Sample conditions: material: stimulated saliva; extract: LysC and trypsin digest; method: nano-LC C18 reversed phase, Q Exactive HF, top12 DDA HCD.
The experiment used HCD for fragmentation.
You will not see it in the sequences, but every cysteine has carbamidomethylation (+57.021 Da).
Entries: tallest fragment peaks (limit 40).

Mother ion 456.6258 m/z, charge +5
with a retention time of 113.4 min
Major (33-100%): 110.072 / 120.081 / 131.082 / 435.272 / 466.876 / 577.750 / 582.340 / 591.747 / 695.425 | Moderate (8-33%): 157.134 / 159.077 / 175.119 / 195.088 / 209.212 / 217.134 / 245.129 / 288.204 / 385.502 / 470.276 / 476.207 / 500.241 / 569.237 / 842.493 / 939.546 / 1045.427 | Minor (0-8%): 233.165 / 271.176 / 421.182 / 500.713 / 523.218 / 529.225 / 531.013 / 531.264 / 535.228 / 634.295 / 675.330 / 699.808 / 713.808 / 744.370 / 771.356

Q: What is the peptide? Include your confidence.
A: SAPGHENVHCNHPFLFFIR, probability 99%

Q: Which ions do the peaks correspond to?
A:
* 110.072 = immonium H
* 120.081 = immonium F
* 131.082 = a2
* 159.077 = b2
* 175.119 = y1
* 195.088 = int(GH)
* 217.134 = int(PF-CO)
* 245.129 = int(PF)
* 271.176 = y2-NH3
* 288.204 = y2
* 421.182 = int(PGHE)
* 435.272 = y3
* 470.276 = y7²⁺
* 535.228 = int(PGHEN)
* 582.340 = y4
* 634.295 = int(PGHENV)
* 675.330 = y16³⁺
* 695.425 = y5
* 744.370 = y11²⁺
* 842.493 = y6
* 939.546 = y7